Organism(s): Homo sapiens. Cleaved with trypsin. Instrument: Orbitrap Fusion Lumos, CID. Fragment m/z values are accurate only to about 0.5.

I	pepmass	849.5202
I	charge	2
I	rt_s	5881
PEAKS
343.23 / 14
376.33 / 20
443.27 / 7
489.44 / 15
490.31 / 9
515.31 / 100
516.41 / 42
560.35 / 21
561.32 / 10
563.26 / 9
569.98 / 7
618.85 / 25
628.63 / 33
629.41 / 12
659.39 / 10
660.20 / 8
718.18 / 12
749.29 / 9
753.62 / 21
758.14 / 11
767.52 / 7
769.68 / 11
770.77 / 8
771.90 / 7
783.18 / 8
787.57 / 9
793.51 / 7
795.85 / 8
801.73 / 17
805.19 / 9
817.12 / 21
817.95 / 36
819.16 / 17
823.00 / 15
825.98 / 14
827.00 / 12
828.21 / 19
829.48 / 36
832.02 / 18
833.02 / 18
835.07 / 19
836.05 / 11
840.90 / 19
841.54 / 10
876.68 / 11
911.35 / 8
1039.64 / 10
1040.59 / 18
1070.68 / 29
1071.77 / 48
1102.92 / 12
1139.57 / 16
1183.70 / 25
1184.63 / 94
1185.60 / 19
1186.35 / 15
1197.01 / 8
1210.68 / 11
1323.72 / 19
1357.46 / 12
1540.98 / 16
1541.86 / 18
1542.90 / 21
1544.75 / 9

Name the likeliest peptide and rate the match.
[TMT6plex]-LGDLPWQVAIK[TMT6plex]
Conf.: 99%
Competing matches: none found

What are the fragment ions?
{"b3": 515.31, "b3+i": 516.41, "y7": 1070.68, "y8": 1183.70, "y3": 560.35, "y1": 376.33, "y2": 489.44, "b1": 343.23, "y4": 659.39, "b7": 1039.64, "y3+i": 561.32, "y5": 787.57}

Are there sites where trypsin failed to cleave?
Zero.

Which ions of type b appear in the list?
b1, b3 and b7.

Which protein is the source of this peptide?
Complement factor I (CFI, P05156), residues 348 to 358.